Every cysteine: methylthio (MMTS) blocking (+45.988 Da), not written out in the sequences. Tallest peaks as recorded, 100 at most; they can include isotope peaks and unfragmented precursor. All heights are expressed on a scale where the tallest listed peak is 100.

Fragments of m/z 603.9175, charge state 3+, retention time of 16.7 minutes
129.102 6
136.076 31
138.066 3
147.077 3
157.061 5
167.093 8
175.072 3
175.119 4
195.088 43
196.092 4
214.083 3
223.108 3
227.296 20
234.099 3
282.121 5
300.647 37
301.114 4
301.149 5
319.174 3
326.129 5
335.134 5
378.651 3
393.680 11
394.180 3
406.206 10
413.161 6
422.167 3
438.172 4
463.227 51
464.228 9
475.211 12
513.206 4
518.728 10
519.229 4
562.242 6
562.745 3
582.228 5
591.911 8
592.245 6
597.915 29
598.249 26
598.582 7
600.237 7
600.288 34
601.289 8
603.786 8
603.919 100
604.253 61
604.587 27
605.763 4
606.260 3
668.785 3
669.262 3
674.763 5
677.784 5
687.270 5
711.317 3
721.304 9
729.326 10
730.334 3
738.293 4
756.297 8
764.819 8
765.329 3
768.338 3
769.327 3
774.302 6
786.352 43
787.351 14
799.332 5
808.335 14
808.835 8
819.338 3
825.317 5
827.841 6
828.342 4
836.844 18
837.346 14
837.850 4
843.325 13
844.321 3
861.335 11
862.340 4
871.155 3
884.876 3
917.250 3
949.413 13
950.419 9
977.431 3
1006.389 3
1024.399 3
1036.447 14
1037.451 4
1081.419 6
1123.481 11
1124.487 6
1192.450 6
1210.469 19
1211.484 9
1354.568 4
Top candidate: HGSSSGSSSSYGQ(+0.98)HGSGSR (99%)
Modified residues: deamidation on Q13 | Formula: C69H104N26O32 | Monoisotopic mass: 1808.7310 Da | Mass error: -0.2 ppm | Intensity explained: 89% | Cleavages seen: 17 of 18 | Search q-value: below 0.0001 | Protein match: Hornerin (HRNR, Q86YZ3)
Explained peaks: 136.076 imm. Y; 147.077 internal SS-CO; 157.061 internal SS-H2O; 167.093 a(2); 175.072 internal SS; 175.119 y(1); 195.088 b(2); 196.092 b(2) 13C; 282.121 b(3); 300.647 y(6)(2+); 301.149 y(6)(2+) 13C; 319.174 y(3); 335.134 b(8)-H2O(2+); 378.651 b(9)-H2O(2+); 393.680 y(8)(2+); 394.180 y(8)(2+) 13C; 406.206 y(4); 422.167 b(10)-H2O(2+); 438.172 b(5)-H2O; 463.227 y(5); 464.228 y(5) 13C; 475.211 y(9)(2+); 513.206 b(6); 518.728 y(10)(2+); 519.229 y(10)(2+) 13C; 562.242 y(11)(2+); 562.745 y(11)(2+) 13C; 582.228 b(7)-H2O; 597.915 prec-H2O(3+); 598.249 prec-H2O(3+) 13C; 598.582 prec-H2O(3+) 13C2; 600.237 b(7); 600.288 y(6); 601.289 y(6) 13C; 603.919 prec(3+); 604.253 prec(3+) 13C; 604.587 prec(3+) 13C2; 605.763 y(12)(2+); 606.260 y(12)(2+) 13C; 668.785 y(14)-H2O(2+); 669.262 b(8)-H2O; 677.784 y(14)(2+); 687.270 b(8); 711.317 y(7)-H2O; 721.304 y(15)(2+); 729.326 y(7); 730.334 y(7) 13C; 756.297 b(9)-H2O; 764.819 y(16)(2+); 768.338 y(8)-H2O; 769.327 y(8)-NH3; 774.302 b(9); 786.352 y(8); 787.351 y(8) 13C; 799.332 y(17)-H2O(2+); 808.335 y(17)(2+); 808.835 y(17)(2+) 13C; 827.841 y(18)-H2O(2+); 828.342 y(18)-H2O(2+) 13C; 836.844 y(18)(2+); 837.346 y(18)(2+) 13C; 837.850 y(18)(2+) 13C2; 843.325 b(10)-H2O; 844.321 b(10)-H2O 13C; 861.335 b(10); 862.340 b(10) 13C; 949.413 y(9); 950.419 y(9) 13C; 1006.389 b(11)-H2O; 1024.399 b(11); 1036.447 y(10); 1037.451 y(10) 13C; 1081.419 b(12); 1123.481 y(11); 1124.487 y(11) 13C; 1192.450 b(13)-H2O; 1210.469 b(13); 1354.568 y(14)

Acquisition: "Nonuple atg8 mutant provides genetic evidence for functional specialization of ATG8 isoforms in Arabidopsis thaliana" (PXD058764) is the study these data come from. The sample originates from Arabidopsis thaliana. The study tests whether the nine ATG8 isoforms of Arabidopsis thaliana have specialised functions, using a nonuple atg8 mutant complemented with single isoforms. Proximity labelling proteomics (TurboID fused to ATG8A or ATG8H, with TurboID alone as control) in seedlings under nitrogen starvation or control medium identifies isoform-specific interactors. Recorded for this sample: strain: Col-0; material: seedlings, 7-day-old; extract: streptavidin pull-down of biotinylated proteins, on-bead trypsin digest. The digest was prepared with trypsin. Tandem mass spectra were obtained on Orbitrap Exploris 480 by means of HCD fragmentation.